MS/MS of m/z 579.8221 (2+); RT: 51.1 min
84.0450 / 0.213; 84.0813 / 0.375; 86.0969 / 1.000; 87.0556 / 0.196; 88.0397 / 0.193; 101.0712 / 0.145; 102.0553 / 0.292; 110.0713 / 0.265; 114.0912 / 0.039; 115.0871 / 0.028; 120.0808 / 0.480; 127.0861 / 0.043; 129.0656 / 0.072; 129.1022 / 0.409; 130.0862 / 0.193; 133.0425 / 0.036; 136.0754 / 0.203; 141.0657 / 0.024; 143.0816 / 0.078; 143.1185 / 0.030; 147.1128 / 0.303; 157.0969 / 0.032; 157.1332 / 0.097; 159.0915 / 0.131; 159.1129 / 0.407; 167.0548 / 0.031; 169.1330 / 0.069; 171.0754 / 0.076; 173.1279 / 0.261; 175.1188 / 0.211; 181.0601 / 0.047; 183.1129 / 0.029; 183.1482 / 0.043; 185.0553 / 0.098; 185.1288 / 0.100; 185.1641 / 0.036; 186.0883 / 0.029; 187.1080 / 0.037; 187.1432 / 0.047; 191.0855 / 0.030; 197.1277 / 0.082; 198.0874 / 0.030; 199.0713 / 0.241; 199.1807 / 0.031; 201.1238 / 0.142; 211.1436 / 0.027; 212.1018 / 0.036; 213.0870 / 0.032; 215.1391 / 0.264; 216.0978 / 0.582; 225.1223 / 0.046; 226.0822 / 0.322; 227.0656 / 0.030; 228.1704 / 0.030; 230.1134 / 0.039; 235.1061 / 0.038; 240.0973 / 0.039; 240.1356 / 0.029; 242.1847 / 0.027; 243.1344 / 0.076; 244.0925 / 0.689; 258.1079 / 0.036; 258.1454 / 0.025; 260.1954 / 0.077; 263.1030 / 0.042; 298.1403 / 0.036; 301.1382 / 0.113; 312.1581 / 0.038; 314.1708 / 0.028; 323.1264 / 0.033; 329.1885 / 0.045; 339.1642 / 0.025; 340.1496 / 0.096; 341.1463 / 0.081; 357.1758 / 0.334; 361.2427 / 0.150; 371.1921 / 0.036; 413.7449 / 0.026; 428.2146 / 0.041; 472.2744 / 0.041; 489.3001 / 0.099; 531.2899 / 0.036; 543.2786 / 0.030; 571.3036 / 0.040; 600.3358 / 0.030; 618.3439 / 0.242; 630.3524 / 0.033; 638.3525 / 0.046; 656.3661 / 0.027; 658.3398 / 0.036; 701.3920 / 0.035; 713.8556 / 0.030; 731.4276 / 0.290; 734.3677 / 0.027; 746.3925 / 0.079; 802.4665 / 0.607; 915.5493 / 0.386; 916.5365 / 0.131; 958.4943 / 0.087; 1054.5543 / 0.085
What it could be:
#1 NELALEQTLK (prob. 99%)
Elemental formula: C50H87N13O18
Monoisotopic mass: 1157.6292 Da
Precursor error: +0.4 ppm
Intensity explained: 63%
Cleavages seen: 8 of 9
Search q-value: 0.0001
Precursor neutral mass: 1157.630 Da
Fragment annotation: 84.0450 -> E-H2O immonium | 84.0813 -> K-NH3 immonium | 86.0969 -> L/I immonium | 87.0556 -> a1 | 101.0712 -> Q immonium | 102.0553 -> E immonium | 129.1022 -> y1-H2O | 130.0862 -> y1-NH3 | 147.1128 -> y1 | 157.1332 -> internal-LA-CO | 185.1288 -> internal-LA | 187.1432 -> internal-TL-CO | 197.1277 -> internal-TL-H2O | 212.1018 -> internal-QT-H2O | 215.1391 -> internal-TL | 216.0978 -> a2 | 225.1223 -> internal-EL-H2O | 226.0822 -> b2-H2O | 227.0656 -> b2-NH3 | 230.1134 -> internal-QT | 240.0973 -> internal-EQ-H2O | 242.1847 -> y2-H2O | 243.1344 -> internal-EL | 244.0925 -> b2 | 258.1079 -> internal-EQ | 260.1954 -> y2 | 314.1708 -> internal-ELA | 339.1642 -> b3-H2O | 340.1496 -> b3-NH3 | 357.1758 -> b3 | 361.2427 -> y3 | 371.1921 -> internal-LEQ | 428.2146 -> b4 | 472.2744 -> y4-NH3 | 489.3001 -> y4 | 571.3036 -> precursor-NH3++ | 600.3358 -> y5-H2O | 618.3439 -> y5 | 731.4276 -> y6 | 802.4665 -> y7 | 915.5493 -> y8

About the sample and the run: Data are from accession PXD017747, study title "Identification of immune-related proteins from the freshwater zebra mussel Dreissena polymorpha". Organism: Dreissena polymorpha. Digestion of the proteins employed trypsin. Note that the instrument was Q Exactive HF.